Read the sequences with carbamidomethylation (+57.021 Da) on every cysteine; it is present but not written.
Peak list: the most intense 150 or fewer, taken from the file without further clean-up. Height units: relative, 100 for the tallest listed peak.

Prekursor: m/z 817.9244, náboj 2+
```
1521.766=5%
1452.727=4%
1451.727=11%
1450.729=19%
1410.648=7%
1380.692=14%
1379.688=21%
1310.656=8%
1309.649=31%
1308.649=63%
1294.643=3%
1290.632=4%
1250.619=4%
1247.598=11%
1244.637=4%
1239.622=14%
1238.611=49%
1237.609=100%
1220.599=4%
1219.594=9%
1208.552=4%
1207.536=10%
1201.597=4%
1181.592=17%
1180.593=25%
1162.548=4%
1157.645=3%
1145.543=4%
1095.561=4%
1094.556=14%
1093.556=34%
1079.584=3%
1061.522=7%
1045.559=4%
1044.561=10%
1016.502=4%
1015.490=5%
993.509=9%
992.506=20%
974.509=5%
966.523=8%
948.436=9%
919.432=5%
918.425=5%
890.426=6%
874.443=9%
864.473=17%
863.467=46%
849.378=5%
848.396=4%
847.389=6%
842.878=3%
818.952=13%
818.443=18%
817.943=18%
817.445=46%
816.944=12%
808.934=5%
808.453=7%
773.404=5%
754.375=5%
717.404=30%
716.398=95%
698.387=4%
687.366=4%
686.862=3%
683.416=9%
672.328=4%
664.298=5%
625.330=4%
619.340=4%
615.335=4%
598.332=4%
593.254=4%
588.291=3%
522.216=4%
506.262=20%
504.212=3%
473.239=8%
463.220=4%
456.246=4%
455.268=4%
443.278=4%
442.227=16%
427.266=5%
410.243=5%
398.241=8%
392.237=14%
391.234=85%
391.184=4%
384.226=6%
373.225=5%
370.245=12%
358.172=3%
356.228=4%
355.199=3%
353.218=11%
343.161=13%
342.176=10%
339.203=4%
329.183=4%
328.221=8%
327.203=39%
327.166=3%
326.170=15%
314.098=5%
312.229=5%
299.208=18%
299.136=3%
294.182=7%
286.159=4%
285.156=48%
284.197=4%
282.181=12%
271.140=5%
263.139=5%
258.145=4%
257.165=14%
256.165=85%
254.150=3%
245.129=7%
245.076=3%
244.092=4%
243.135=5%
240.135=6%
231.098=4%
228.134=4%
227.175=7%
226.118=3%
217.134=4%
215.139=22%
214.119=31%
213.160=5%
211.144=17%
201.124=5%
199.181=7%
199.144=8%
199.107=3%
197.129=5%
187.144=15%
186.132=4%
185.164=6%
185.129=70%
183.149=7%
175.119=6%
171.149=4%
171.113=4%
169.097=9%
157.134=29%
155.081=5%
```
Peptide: IAAAAGSTEFPIDPFK (99%)
PTMs: none
Formula: C76H115N17O23
Bond coverage: 14 of 15
Organism: Aquifex aeolicus
Order not fixed by the main ion series: F15-K16
Fragment annotation:
* 157.134 = a(2)
* 183.149 = internal PI-CO
* 185.129 = b(2)
* 186.132 = b(2) isotope
* 211.144 = internal PI
* 214.119 = internal AAA
* 217.134 = internal FP-CO
* 231.098 = internal TE
* 245.129 = internal FP
* 256.165 = b(3)
* 271.140 = internal AAAG
* 285.156 = internal AAAA
* 286.159 = internal AAAA isotope
* 294.182 = y(2)
* 299.208 = a(4)
* 326.170 = internal PID
* 327.203 = b(4)
* 370.245 = a(5)
* 373.225 = y(3)-H2O
* 391.234 = y(3)
* 392.237 = y(3) isotope
* 398.241 = b(5)
* 473.239 = internal FPID
* 506.262 = y(4)
* 619.340 = y(5)
* 625.330 = b(8)-H2O
* 698.387 = y(6)-H2O
* 716.398 = y(6)
* 717.404 = y(6) isotope
* 754.375 = b(9)-H2O
* 863.467 = y(7)
* 864.473 = y(7) isotope
* 992.506 = y(8)
* 993.509 = y(8) isotope
* 1093.556 = y(9)
* 1094.556 = y(9) isotope
* 1095.561 = y(9) 2nd isotope
* 1180.593 = y(10)
* 1181.592 = y(10) isotope
* 1219.594 = y(11)-H2O
* 1220.599 = y(11)-H2O isotope
* 1237.609 = y(11)
* 1238.611 = y(11) isotope
* 1239.622 = y(11) 2nd isotope
* 1290.632 = y(12)-H2O
* 1308.649 = y(12)
* 1309.649 = y(12) isotope
* 1310.656 = y(12) 2nd isotope
* 1379.688 = y(13)
* 1380.692 = y(13) isotope
* 1450.729 = y(14)
* 1451.727 = y(14) isotope
* 1452.727 = y(14) 2nd isotope
* 1521.766 = y(15)

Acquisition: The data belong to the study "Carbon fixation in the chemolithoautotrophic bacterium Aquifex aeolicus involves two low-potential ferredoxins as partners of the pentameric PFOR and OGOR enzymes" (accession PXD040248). The biological material was derived from Aquifex aeolicus. For digestion, trypsin was used. Mass spectrometer Q Exactive, fragmentation HCD.